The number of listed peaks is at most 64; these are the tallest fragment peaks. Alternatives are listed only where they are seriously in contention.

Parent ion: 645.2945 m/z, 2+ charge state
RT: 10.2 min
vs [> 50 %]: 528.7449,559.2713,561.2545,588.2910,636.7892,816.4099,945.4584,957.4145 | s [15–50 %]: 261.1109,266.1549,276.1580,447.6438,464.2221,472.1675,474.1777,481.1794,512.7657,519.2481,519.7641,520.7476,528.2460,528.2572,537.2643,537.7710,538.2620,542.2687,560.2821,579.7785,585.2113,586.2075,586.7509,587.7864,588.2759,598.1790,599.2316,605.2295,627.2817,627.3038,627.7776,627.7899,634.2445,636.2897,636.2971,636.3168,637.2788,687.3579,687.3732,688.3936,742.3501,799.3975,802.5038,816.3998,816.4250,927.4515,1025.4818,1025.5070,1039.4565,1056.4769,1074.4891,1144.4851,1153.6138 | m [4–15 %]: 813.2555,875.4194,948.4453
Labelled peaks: y2 +EK (276.1580), y5 +PEG (559.2713), y6 +K (687.3732), y7 +E (816.4099), y8 +E (945.4584), y9++ +Q (537.2643), y10++ +T (587.7864), b4 (474.1777), b8 (957.4145), y7-NH3 (799.3975), y8-H2O (927.4515), y8-H2O++ (464.2221), y9-NH3 (1056.4769), y9-H2O++ (528.2572), y9-NH3++ (528.7449), b5-H2O (585.2113), b5-NH3 (586.2075), parent-H2O++ (636.2897), parent-NH3++ (636.7892), y9++ isotope (537.7710)
Best hit: DTQEEKPEGEK 99%
PTMs: none; Monoisotopic mass: 1288.5783 Da; Mass error: -3.0 ppm; Bond coverage: 8 of 10; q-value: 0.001; Protein match: Uncharacterized protein (NEF87_002438, A0ABY6HRL9); Position in protein: 631-641; Protein's organism: Candidatus Lokiarchaeum; Order not shown by the fragments: P7-E8, E10-K11

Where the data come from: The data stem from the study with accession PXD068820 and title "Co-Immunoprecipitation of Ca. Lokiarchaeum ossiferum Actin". Origin (species): Candidatus Lokiarchaeum ossiferum. Recorded for this sample: material: formaldehyde-crosslinked cell lysate; treatment: anti-Lokiactin antibody pull-down; extract: immunoprecipitation, on-bead digest. Protease: trypsin. Acquired on timsTOF HT.